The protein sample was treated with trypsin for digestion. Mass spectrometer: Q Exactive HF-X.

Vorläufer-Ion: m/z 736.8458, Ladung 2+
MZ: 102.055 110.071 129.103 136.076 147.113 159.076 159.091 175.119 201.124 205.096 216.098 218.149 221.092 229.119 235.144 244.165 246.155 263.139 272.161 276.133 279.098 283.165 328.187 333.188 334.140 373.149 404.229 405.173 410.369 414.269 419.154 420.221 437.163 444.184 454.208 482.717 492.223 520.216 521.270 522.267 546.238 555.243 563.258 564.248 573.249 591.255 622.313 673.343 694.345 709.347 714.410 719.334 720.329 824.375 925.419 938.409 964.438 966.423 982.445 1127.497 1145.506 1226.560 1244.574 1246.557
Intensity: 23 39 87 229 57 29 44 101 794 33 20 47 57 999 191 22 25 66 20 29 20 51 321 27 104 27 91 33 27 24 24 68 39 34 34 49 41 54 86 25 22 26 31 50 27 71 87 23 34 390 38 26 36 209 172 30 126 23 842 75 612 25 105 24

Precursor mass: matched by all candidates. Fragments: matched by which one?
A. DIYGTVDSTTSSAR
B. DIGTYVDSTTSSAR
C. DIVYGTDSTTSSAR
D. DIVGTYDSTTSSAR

Answer: C (DIVYGTDSTTSSAR). b and y ions matched to peaks: 10 for A, 10 for B, 15 for C and 13 for D.

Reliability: 0.99
Fragment matches: {"136.076": "imm Y", "159.076": "int(GT)", "175.119": "y1", "201.124": "a2", "221.092": "int(YG)", "229.119": "b2", "235.144": "int(VY-CO)", "246.155": "y2", "263.139": "int(VY)", "328.187": "b3", "333.188": "y3", "420.221": "y4", "437.163": "int(YGTD)", "454.208": "y9-H2O 2+", "482.717": "y10-H2O 2+", "521.270": "y5", "564.248": "y11-H2O 2+", "573.249": "y11 2+", "622.313": "y6", "709.347": "y7", "824.375": "y8", "925.419": "y9", "964.438": "y10-H2O", "982.445": "y10", "1127.497": "y11-H2O", "1145.506": "y11", "1226.560": "y12-H2O", "1244.574": "y12"}